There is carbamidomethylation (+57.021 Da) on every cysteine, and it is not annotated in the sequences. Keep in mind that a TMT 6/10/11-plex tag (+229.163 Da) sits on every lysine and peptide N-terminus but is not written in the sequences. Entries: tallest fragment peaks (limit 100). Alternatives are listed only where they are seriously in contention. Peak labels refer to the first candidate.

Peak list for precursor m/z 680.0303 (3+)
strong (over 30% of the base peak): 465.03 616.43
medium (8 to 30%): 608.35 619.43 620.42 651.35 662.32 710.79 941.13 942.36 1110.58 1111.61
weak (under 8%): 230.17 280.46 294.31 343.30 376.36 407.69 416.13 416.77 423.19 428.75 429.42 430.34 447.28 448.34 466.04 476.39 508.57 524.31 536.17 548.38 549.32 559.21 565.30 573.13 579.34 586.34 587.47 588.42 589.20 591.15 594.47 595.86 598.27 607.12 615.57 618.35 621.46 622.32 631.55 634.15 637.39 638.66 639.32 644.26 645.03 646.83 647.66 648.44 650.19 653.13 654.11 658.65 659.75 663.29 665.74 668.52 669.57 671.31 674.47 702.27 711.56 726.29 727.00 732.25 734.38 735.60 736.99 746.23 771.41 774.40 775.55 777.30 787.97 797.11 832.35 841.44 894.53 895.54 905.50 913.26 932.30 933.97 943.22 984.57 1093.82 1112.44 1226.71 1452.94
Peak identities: {"y1": 376.36, "y2-H2O": 429.42, "y2": 447.28, "y2 isotope": 448.34, "b4++": 465.03, "y3": 548.38, "y3 isotope": 549.32, "b1": 587.47, "b1 isotope": 588.42, "y4": 619.43, "b8++": 710.79, "y6": 894.53, "y6 isotope": 895.54, "y8": 1110.58}
Assignment: KPEN(deam)SECDATAK
Confidence: 0.90
PTMs: deamidation on N4; Formula: C77[13C]12H147N18[15N]3O30S; Precursor mass error: +1.6 ppm; Bonds covered: 7 of 11; From protein: Sortilin (SORT1, Q99523); Precursor neutral mass: 2037.069 Da; Order not shown by the fragments: P2-N4, S5-E6, C7-D8

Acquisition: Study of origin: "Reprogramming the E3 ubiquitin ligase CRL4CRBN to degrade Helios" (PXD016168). The sample was sourced from Homo sapiens. Sample conditions: run type: fraction series; strain: Jurkat; material: cells; health: T-cell acute lymphoblastic leukemia cell line; time: 4 hours; tmt channels: vehicle (DMSO) x3, ALV1 1 µM, ALV2 1 µM; fraction: 19. The proteins underwent trypsin digestion. Note that the data were acquired on Orbitrap Fusion Lumos with CID fragmentation. Fragments were measured at unit resolution, so match them within 0.5 m/z.